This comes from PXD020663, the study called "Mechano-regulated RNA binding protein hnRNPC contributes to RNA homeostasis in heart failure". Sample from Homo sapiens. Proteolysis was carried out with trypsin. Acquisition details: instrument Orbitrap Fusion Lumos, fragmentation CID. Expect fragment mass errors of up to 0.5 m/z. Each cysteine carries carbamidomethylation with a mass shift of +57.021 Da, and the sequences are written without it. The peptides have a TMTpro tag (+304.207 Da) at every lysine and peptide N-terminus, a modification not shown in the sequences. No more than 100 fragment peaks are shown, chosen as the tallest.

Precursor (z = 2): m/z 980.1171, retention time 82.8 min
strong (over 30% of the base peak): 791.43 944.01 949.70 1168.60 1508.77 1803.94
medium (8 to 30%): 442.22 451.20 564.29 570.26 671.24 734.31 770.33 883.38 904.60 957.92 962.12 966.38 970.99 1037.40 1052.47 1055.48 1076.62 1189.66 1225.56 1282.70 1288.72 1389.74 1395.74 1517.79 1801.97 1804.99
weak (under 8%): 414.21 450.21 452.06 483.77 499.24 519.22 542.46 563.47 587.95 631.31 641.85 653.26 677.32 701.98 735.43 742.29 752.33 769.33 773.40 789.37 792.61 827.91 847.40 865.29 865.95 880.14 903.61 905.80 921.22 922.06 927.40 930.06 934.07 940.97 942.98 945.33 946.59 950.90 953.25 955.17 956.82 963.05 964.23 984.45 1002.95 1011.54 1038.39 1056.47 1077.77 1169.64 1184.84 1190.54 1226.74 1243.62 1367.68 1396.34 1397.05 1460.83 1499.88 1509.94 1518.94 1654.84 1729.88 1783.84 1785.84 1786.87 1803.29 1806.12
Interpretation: HGATVLTALGGILK
Match probability: 99%
PTMs: only the fixed ones; Formula: C77[13C]14H157N19[15N]4O23; Theoretical neutral mass: 1958.2174 Da; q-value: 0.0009; Order not shown by the fragments: none
Fragment ions:
a1	414.21
b1	442.22
y1	451.20
y1 M+1	452.06
b2	499.24
y2	564.29
b3	570.26
b4-18	653.26
b4	671.24
y3	677.32
y4	734.31
y4 M+1	735.43
a5	742.29
b5-18	752.33
b5	770.33
y5-18	773.40
y5	791.43
y5 M+1	792.61
b6	883.38
y6	904.60
b7-18	966.38
precursor-18(2+)	970.99
b7	984.45
b8-18	1037.40
b8-18 M+1	1038.39
b8	1055.48
b8 M+1	1056.47
y8	1076.62
y8 M+1	1077.77
b9	1168.60
b9 M+1	1169.64
y9	1189.66
y9 M+1	1190.54
b10	1225.56
b10 M+1	1226.74
b11	1282.70
y10	1288.72
a12	1367.68
y11	1389.74
b12	1395.74
y12	1460.83
y13-18	1499.88
b13	1508.77
b13 M+1	1509.94
y13	1517.79
y13 M+1	1518.94